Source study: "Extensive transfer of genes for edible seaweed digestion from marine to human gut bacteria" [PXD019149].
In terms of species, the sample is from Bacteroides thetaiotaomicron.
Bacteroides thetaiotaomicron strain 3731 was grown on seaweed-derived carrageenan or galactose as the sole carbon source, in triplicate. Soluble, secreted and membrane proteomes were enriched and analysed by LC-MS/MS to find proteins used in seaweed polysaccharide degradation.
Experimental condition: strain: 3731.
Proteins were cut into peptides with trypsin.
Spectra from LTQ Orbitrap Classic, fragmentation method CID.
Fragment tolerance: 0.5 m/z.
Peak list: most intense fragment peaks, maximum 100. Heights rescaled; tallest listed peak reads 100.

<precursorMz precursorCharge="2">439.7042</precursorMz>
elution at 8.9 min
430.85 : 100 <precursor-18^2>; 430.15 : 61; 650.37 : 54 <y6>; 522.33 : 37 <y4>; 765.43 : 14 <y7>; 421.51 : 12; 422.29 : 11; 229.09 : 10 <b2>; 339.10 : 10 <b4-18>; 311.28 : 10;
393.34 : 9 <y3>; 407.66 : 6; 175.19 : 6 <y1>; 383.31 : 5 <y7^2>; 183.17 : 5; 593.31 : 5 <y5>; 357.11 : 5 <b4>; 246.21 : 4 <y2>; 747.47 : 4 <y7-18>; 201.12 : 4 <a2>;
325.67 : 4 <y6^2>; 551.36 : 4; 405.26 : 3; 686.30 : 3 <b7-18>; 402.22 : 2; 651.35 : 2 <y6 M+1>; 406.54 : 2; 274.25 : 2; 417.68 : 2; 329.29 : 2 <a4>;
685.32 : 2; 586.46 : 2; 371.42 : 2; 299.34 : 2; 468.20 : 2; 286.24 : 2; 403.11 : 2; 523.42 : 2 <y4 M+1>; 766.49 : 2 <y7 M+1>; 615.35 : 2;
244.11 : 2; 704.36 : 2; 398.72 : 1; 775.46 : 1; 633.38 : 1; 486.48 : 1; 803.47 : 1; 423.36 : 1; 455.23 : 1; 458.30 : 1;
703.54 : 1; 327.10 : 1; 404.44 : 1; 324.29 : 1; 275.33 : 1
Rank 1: LN(deam)GAEM(ox)AR
Confidence: confident
Monoisotopic mass: 877.3964 Da | Precursor mass error: -2.9 ppm | Backbone bonds with an ion: 7 of 7 | Protein match: Small ribosomal subunit protein uS3 (rpsC, Q8A482) | Organism: Bacteroides thetaiotaomicron | Measured neutral mass: 877.394 Da | Order not shown by the fragments: none